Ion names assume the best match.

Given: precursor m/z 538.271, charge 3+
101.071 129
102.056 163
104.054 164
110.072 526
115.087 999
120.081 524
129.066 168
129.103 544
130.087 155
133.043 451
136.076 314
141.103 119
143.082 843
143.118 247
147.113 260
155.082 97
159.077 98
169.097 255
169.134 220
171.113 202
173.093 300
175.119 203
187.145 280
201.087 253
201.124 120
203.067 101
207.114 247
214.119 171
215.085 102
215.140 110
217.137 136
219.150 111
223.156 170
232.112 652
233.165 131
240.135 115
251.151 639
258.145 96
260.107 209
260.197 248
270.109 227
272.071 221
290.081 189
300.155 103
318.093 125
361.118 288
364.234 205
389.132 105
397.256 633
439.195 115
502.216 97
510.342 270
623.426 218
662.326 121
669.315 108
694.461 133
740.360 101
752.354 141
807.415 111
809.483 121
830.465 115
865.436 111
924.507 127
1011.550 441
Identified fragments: y(1) +K = 147.113, y(2) +L = 260.197, y(3) +H = 397.256, y(4) +I = 510.342, y(5) +L = 623.426, y(6) +A = 694.461, y(7) +D = 809.483, y(8) +D = 924.507, y(9) +S = 1011.550, b(2) +AA = 143.082, b(3) +A = 214.119, y(1)-H2O = 129.103, y(1)-NH3 = 130.087, a(2) = 115.087, internal-DAL = 300.155, internal-SDD = 318.093, internal-AEC[Carbamidomethyl] = 361.118, internal-LIH = 364.234, internal-SDDA = 389.132, E immonium = 102.056, H immonium = 110.072, C(cam) immonium = 133.043
ID: AAAEC[Carbamidomethyl]VSDDALIHLK
Posterior probability: 0.99
Mods: carbamidomethylation on C5
Calculated monoisotopic mass: 1611.7927 Da
Explained intensity: 47%
Bonds covered: 11 of 14
Protein: sn-1,2-diacylglycerol cholinephosphotransferase (NCU03223, V5IQQ1)
Organism: Neurospora crassa
Stretches of unproven order: E4-V6

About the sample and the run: Sample source (organism): Neurospora crassa. The sample: strain: FGSC 2489; genotype: wild type; medium: Vogel's salts, pre-grown on 2% sucrose; treatment: D-xylose; dose: 2 mM; time: 2 minute. The proteins were cleaved with trypsin. Acquisition was done on Q Exactive.